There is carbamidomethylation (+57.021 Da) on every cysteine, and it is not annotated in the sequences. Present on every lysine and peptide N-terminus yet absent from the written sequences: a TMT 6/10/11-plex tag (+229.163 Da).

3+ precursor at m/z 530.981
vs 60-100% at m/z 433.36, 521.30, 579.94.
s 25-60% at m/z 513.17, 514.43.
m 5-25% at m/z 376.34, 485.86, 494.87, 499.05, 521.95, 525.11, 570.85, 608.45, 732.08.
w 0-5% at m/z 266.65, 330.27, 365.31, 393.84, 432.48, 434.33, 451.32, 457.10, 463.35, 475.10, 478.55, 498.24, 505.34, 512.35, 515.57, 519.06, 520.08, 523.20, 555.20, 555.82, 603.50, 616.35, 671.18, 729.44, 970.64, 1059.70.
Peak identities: y1 (376.34); y2 (433.36); y4 (603.50); b4 (729.44); b5²⁺ (393.84); b6²⁺ (451.32); b7²⁺ (494.87); b8 (1059.70); b9²⁺ (579.94); b10²⁺ (608.45); y3-H2O (514.43); b7-H2O (970.64); b7-H2O²⁺ (485.86); b8-H2O²⁺ (521.30); b9-H2O²⁺ (570.85); y2 isotope (434.33); y3-H2O isotope (515.57)
Candidates:
#1 IICLGDSAVGK, near certain, 99%
Modified residues: only the fixed ones; Molecular formula: C64[13C]8H125N15[15N]2O20S; Explained intensity: 77%; Cleavages seen: 7 of 10; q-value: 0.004; Order taken from the database: I1-L4

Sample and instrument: Derived from Homo sapiens. The sample: run type: fraction series; strain: Jurkat; material: cells; health: T-cell acute lymphoblastic leukemia cell line; time: 4 hours; tmt channels: vehicle (DMSO) x3, ALV1 1 µM, ALV2 1 µM; fraction: 18. The peptides come from proteins digested with trypsin. Instrument: Orbitrap Fusion Lumos (fragmentation by CID). The fragment scans are low resolution (about ±0.5 m/z).